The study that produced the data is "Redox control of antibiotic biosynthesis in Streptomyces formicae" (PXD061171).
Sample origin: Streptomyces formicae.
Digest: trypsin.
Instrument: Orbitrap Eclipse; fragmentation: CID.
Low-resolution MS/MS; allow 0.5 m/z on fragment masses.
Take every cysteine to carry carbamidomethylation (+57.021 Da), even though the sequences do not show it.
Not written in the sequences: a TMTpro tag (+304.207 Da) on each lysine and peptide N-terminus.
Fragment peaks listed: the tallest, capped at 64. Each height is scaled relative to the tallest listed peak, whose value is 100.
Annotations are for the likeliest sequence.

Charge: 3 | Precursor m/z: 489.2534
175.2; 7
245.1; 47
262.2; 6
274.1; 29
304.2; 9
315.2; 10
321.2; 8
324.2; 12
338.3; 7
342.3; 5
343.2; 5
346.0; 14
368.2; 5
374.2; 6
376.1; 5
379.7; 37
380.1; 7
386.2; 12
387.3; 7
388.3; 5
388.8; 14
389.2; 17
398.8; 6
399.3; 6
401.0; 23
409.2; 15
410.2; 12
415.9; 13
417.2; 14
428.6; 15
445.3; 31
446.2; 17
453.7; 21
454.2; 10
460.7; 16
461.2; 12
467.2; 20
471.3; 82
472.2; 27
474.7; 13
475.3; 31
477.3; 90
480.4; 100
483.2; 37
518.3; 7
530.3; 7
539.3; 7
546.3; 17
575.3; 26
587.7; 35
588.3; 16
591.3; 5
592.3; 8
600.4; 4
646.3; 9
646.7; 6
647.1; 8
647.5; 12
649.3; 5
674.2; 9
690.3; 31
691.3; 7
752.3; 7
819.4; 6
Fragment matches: 175.2 y1 | 274.1 y2 | 389.2 y3 | 575.3 y5 | 690.3 y6 | 346.0 y6(2+) | 819.4 y7 | 460.7 y8(2+) | 376.1 b1 | 475.3 b2 | 546.3 b3 | 647.5 b4 | 388.8 b5(2+) | 474.7 b7(2+) | 539.3 b8(2+) | 646.3 b10(2+) | 379.7 b5-18(2+) | 530.3 b8-18(2+) | 587.7 b9-18(2+) | 483.2 parent-18(3+) | 691.3 y6 iso1
Best candidate: AVATEDGEDVR
Estimated probability: 99%
Other contenders: n/a
PTMs: only the fixed ones | Calculated mass: 1464.7381 Da | Mass error: +0.2 ppm | Share of listed intensity explained: 34% | Cleavages seen: 10 of 10 | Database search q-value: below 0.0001 | Observed mass: 1464.738 Da